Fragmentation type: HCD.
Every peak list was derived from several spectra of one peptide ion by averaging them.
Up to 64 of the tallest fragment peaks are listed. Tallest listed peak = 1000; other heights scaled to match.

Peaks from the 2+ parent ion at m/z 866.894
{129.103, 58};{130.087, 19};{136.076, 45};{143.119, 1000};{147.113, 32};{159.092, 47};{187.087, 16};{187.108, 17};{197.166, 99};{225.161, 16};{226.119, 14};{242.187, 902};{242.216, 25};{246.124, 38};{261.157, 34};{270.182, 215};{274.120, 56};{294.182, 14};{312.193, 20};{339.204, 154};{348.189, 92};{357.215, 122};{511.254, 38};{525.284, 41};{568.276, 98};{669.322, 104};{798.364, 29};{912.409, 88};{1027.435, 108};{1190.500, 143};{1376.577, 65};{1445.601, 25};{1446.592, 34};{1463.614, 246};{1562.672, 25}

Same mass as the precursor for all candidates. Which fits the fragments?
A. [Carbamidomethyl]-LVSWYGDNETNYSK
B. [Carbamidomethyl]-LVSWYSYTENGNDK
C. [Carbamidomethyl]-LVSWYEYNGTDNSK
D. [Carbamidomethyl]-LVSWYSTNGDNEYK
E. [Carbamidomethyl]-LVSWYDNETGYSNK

E, [Carbamidomethyl]-LVSWYDNETGYSNK. Matched ions (b and y): 9 for A, 8 for B, 9 for C, 8 for D and 15 for E.

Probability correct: 99%
Fragment assignments: 129.103: y1-H2O, 130.087: y1-NH3, 136.076: Imm-Y, 143.119: a1, 147.113: y1, 159.092: Imm-W, 187.108: int VS, 242.187: a2, 246.124: int SW-CO, 261.157: y2, 270.182: b2, 274.120: int SW, 339.204: b3-H2O, 348.189: y3, 357.215: b3, 511.254: y4, 525.284: b4-H2O, 568.276: y5, 669.322: y6, 798.364: y7, 912.409: y8, 1027.435: y9, 1190.500: y10, 1376.577: y11, 1445.601: y12-H2O, 1446.592: y12-NH3, 1463.614: y12, 1562.672: y13